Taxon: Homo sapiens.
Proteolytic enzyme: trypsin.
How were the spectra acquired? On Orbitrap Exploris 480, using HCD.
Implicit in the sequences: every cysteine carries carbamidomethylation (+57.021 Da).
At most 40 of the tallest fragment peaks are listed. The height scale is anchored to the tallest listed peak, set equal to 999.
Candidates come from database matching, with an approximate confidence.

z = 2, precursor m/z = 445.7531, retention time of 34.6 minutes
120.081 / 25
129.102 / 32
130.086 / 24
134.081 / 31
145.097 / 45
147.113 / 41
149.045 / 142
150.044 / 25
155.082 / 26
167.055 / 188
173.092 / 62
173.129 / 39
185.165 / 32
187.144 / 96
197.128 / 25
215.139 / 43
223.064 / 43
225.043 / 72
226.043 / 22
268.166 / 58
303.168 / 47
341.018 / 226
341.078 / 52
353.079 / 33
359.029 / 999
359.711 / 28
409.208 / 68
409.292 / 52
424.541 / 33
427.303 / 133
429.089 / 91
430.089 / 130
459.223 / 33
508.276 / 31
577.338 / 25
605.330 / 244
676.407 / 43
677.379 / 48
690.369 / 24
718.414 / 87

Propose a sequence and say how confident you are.
ATLPVFDK [almost certain]

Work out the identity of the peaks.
{"y1": 147.113, "y3": 409.208, "y4": 508.276, "y5": 605.330, "y5²⁺": 303.168, "y6": 718.414, "y6²⁺": 359.711, "b2": 173.092, "y1-H2O": 129.102, "y1-NH3": 130.086, "b2-H2O": 155.082, "b3-H2O": 268.166, "a2": 145.097, "internal PVFD": 459.223, "Imm-F": 120.081}

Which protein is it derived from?
Branched-chain-amino-acid aminotransferase, cytosolic (BCAT1, P54687), residues 127 to 134.

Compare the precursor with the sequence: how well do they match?
The theoretical m/z is 445.7527, which gives an error of +0.8 ppm.